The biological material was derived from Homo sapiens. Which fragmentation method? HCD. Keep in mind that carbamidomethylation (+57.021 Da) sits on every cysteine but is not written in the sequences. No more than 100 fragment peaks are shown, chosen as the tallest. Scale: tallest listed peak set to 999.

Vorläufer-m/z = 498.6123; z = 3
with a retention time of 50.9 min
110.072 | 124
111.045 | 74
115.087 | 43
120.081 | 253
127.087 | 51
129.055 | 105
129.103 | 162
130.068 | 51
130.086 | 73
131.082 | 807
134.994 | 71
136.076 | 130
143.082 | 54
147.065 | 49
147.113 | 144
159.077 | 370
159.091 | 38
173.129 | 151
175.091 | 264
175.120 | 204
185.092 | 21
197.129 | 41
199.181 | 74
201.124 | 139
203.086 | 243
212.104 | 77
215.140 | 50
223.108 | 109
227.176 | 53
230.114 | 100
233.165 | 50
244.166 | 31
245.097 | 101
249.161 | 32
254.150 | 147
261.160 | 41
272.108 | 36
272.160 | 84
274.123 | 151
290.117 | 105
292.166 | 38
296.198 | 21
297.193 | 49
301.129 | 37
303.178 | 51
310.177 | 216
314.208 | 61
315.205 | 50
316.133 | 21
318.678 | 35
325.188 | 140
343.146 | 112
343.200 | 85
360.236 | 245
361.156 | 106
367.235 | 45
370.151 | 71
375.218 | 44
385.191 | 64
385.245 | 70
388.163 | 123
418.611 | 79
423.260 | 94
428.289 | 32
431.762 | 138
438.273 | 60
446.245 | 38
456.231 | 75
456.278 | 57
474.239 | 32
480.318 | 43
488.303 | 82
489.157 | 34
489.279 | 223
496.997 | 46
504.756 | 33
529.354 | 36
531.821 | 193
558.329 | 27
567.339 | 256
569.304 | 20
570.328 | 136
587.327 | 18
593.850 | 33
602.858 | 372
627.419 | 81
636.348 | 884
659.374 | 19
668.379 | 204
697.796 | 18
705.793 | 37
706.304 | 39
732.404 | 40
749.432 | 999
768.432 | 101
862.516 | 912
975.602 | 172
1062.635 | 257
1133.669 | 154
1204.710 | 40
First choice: SAMAASILLFEGKR (high, 99%)
Explained intensity: 73%
Source protein: rRNA methyltransferase 3, mitochondrial (MRM3, Q9HC36)
Protein's organism: Homo sapiens
Fragment matches: 175.120 = y1; 360.236 = y3; 489.279 = y4; 636.348 = y5; 318.678 = y5++; 749.432 = y6; 375.218 = y6++; 862.516 = y7; 431.762 = y7++; 975.602 = y8; 488.303 = y8++; 1062.635 = y9; 531.821 = y9++; 1133.669 = y10; 567.339 = y10++; 1204.710 = y11; 602.858 = y11++; 668.379 = y12++; 159.077 = b2; 290.117 = b3; 361.156 = b4; 732.404 = y6-NH3; 558.329 = y10-H2O++; 593.850 = y11-H2O++; 659.374 = y12-H2O++; 272.108 = b3-H2O; 343.146 = b4-H2O; 131.082 = a2; 115.087 = int AA-CO; 143.082 = int AA; 173.129 = int SI-CO; 175.091 = int AM-CO; 199.181 = int IL-CO; 201.124 = int SI; 203.086 = int AM; 212.104 = int AAS-H2O; 227.176 = int IL; 230.114 = int AAS; 233.165 = int LF-CO; 254.150 = int ASI-H2O; 261.160 = int LF; 272.160 = int ASI; 274.123 = int AMA; 296.198 = int SIL-H2O; 314.208 = int SIL; 343.200 = int AASI; 385.245 = int ASIL; 120.081 = immonium F